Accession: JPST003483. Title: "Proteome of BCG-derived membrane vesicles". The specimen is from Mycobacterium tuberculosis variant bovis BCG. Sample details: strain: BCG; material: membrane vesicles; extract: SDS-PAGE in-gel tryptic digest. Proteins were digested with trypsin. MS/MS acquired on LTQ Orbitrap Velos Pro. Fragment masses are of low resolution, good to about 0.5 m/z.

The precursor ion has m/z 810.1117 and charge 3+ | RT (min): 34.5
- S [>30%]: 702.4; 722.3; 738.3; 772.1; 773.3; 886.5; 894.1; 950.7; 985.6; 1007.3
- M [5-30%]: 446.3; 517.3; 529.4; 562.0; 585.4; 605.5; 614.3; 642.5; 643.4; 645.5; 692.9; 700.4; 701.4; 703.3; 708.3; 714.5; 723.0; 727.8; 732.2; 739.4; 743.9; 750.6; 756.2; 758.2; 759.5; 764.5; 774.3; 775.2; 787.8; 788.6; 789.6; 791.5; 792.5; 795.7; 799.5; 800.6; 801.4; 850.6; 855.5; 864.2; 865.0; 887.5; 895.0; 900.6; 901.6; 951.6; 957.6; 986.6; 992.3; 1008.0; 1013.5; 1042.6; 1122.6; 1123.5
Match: TDAKLLSSILTYHVIAGQASPSR
ID confidence: 99%
Modifications: none
Formula: C107H178N30O34
Monoisotopic mass: 2427.3122 Da
Matched intensity: 62%
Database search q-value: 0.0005
Taxon: Mycobacterium tuberculosis
Neutral mass: 2427.313 Da
Peak assignments:
446.3 y4
517.3 y5
645.5 y6
702.4 y7
886.5 y9
985.6 y10
1122.6 y11
562.0 y11^2
750.6 y14^2
850.6 y16^2
894.1 y17^2
950.7 y18^2
1007.3 y19^2
738.3 y21^3
529.4 b5
642.5 b6
1042.6 b10
722.3 b13^2
772.1 b14^2
864.2 b16^2
992.3 b19^2
799.5 b8-17
703.3 y7 isotope
887.5 y9 isotope
986.6 y10 isotope
1123.5 y11 isotope